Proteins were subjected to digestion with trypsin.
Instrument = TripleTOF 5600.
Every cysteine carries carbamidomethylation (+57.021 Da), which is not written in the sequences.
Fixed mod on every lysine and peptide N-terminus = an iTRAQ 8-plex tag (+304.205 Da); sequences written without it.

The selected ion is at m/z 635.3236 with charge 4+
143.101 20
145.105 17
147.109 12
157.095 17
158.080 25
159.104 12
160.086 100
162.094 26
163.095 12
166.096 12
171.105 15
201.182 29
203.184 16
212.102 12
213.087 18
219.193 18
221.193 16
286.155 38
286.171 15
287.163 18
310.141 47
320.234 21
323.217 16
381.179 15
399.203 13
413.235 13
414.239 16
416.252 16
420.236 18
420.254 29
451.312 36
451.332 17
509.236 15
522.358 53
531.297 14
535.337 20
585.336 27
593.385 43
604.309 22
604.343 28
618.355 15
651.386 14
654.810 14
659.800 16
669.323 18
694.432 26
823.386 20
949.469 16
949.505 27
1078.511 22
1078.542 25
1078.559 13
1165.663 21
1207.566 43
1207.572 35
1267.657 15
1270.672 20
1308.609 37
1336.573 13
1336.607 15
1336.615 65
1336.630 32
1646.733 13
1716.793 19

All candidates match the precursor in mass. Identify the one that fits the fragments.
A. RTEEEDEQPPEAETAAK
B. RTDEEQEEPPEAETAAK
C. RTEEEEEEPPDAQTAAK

Choose C, RTEEEEEEPPDAQTAAK. The counts of b and y ions that match are 5 for A, 4 for B and 10 for C.

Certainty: near certain
Explained peaks:
mz,ion
310.141,PPD internal
381.179,PPDA internal
451.312,y1
509.236,PPDAQ internal
522.358,y2
593.385,y3
659.800,b8-H2O++
694.432,y4
823.386,b11++
949.505,b5
1078.542,b6
1207.572,b7
1336.615,b8
1716.793,b12